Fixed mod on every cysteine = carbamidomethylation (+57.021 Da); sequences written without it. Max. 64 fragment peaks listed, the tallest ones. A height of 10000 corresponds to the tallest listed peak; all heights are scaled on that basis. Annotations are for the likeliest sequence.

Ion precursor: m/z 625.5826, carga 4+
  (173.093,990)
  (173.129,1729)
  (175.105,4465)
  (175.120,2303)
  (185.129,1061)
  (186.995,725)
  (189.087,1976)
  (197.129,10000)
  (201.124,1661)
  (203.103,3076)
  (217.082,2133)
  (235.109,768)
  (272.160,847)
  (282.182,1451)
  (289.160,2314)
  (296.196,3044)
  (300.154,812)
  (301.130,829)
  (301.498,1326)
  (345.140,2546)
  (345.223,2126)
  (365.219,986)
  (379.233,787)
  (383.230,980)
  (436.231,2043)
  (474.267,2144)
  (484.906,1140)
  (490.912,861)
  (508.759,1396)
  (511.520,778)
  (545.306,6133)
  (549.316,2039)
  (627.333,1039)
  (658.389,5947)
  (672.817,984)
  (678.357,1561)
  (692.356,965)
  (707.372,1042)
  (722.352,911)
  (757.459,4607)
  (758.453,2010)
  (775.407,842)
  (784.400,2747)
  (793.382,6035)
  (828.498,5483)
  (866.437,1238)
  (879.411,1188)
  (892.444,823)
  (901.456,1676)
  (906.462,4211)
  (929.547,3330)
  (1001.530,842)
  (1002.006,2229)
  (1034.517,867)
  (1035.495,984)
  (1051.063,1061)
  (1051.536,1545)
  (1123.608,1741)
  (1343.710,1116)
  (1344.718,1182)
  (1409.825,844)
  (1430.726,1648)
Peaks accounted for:
197.129  int. PV
545.306  y(5)
658.389  y(6)
828.498  y(8)
757.459  y(7)
175.105  a(2)
929.547  y(9)
203.103  b(2)
296.196  int. PVV
784.400  y(15)²⁺
175.120  y(1)
474.267  y(4)
345.223  y(3)
1123.608  y(11)
173.129  int. SI-CO
901.456  y(17)²⁺
201.124  int. SI
1430.726  y(14)
1344.718  y(13) isotope
1343.710  y(13)
185.129  int. IA
1051.063  y(20)²⁺
707.372  y(14)-NH3²⁺
173.093  int. TA
383.230  int. PVVS
272.160  a(3)
775.407  y(15)-H2O²⁺
1001.530  y(19)²⁺
301.130  int. YH
892.444  y(17)-H2O²⁺
300.154  b(3)
379.233  y(7)²⁺
235.109  int. AY
Leading candidate: TTPVVSIAYHSGYGHTAVIAEAVR
Confidence: confident
Lower-ranked matches: none close
Monoisotopic mass: 2498.2918 Da
Mass error: +3.8 ppm
Share of listed intensity explained: 62%
Cleavages seen: 17 of 23
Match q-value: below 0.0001
Stretches of unproven order: S6-I7, A8-Y9, G12-Y13, G14-H15, A22-V23

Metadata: The sample is from Streptomyces peucetius subsp. caesius. Digestion was done with trypsin. Acquisition details: instrument Q Exactive HF, fragmentation HCD.